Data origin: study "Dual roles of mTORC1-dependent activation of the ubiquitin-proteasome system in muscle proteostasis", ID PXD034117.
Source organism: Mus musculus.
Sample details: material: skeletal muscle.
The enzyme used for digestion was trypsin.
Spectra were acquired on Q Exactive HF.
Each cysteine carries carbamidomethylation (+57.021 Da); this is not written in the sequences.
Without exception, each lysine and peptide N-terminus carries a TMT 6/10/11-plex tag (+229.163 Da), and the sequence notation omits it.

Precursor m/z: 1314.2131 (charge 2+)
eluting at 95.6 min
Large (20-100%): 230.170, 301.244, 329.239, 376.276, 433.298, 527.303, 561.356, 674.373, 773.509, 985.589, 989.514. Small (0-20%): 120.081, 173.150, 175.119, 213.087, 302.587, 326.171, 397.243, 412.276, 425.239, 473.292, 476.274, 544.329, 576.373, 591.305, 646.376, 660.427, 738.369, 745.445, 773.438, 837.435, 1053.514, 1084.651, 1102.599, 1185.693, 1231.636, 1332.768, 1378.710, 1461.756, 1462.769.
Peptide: VM[+15.9949]DFVTDLEFTVPDLVQGK (confidence 0.99)
Modified residues: oxidation on M2
Chemical formula: C114[13C]8H193N23[15N]2O36S
Calculated monoisotopic mass: 2626.3970 Da
Bond coverage: 14 of 18
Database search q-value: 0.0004
Protein match: Titin (Ttn, A2ASS6)
Position in protein: 15326-15344
Neutral mass: 2626.412 Da
Order taken from the database: T6-D7, L8-E9, F10-T11, P13-D14
Explained peaks: F immonium 120.081, internal PD 213.087, whole tag 230.170, a1 301.244, internal PDL 326.171, b1 329.239, y1 376.276, b2-CH4SO 412.276, internal VPDL 425.239, y2 433.298, b2 476.274, b3-CH4SO 527.303, y3-NH3 544.329, y3 561.356, b3 591.305, y4 660.427, b4-CH4SO 674.373, b4 738.369, b5-CH4SO 773.438, y5 773.509, b5 837.435, y7 985.589, b7-CH4SO 989.514, b7 1053.514, y8 1084.651, b8-CH4SO 1102.599, b9-CH4SO 1231.636, y10 1332.768, b10-CH4SO 1378.710